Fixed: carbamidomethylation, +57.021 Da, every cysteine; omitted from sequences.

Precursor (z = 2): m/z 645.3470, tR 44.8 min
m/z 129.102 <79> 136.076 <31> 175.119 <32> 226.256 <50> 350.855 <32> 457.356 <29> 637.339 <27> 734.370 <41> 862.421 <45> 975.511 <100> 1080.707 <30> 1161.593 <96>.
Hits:
#1 KWLQLETSER: firm
Modified residues: none | Mass error: +1.5 ppm | Matched intensity: 53% | Bond coverage: 5 of 9 | Protein: Protein Jumonji (JARID2, Q92833) | Precursor neutral mass: 1288.679 Da | Stretches of unproven order: L5-E9
Marked peaks:
- y8, 975.511
- y9, 1161.593
- y7, 862.421
- y6, 734.370
- y1, 175.119

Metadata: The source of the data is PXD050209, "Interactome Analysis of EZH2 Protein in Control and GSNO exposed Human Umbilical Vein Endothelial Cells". Taxon: Homo sapiens. Digestion enzyme: trypsin. Acquired on Orbitrap Exploris 240 with HCD.